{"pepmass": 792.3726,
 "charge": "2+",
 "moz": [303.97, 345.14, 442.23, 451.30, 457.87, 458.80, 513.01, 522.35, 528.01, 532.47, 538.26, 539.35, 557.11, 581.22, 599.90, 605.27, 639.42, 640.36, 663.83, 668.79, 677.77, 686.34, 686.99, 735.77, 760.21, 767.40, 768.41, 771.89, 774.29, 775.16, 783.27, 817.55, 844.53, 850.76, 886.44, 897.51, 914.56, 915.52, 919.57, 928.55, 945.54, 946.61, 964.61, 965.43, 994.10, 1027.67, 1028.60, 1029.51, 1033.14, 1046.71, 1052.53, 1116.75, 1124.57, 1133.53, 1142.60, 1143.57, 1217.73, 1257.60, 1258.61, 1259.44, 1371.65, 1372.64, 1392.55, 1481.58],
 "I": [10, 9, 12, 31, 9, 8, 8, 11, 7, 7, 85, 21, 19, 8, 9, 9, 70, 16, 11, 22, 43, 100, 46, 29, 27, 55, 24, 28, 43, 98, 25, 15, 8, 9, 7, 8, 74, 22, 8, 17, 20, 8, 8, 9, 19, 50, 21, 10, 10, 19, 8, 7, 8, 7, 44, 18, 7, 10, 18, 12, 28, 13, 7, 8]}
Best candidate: LVNDDLM[+15.9949]QTSFER
Est. probability: 99%
Monoisotopic mass: 1582.7297 Da
Intensity explained: 54%
Cleavages seen: 9 of 12
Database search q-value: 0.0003
Source protein: Ankyrin repeat domain-containing protein 12 (ANKRD12, Q6UB98)
Protein's organism: Homo sapiens
Fragment annotation: 442.23 (b4), 451.30 (y3), 457.87 (y7^2+), 538.26 (y4), 639.42 (y5), 640.36 (y5 isotope), 686.34 (y11^2+), 767.40 (y6), 768.41 (y6 isotope), 783.27 (prec-18^2+), 817.55 (b7), 897.51 (y7-17), 914.56 (y7), 915.52 (y7 isotope), 928.55 (b8-17), 945.54 (b8), 946.61 (b8 isotope), 1027.67 (y8), 1116.75 (b10-17), 1124.57 (y9-18), 1133.53 (b10), 1142.60 (y9), 1143.57 (y9 isotope), 1257.60 (y10), 1371.65 (y11), 1372.64 (y11 isotope), 1392.55 (b12-17)

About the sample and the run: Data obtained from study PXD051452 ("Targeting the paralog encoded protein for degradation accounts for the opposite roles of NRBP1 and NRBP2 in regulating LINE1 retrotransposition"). In terms of species, the sample is from Homo sapiens. The sample: strain: MCF-7; material: cells; extract: immunoprecipitate, in-gel trypsin digest. Digest: trypsin. Expect fragment mass errors of up to 0.5 m/z.